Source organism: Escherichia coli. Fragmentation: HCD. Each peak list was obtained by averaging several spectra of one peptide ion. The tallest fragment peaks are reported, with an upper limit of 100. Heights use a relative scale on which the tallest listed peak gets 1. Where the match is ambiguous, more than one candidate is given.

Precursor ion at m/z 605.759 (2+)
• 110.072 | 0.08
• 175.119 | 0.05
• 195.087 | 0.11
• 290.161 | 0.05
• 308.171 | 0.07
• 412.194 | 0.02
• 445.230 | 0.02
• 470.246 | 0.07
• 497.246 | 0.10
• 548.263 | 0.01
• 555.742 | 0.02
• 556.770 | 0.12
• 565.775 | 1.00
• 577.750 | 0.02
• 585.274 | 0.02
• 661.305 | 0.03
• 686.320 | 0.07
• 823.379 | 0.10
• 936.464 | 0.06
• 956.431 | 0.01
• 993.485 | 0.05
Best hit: H(ph)GLHTDASHR
How sure: 99%
Modifications: phosphorylation on H1; Molecular formula: C46H72N19O18P; Calculated mass: 1209.5040 Da; Order not shown by the fragments: A7-H9
What each peak is:
556.770  prec-H3PO4^2
497.246  y9^2
823.379  y7
110.072  immonium H
686.320  y6
470.246  y4
308.171  int. GLH
936.464  y8
175.119  y1
993.485  y9
585.274  y5
412.194  y7^2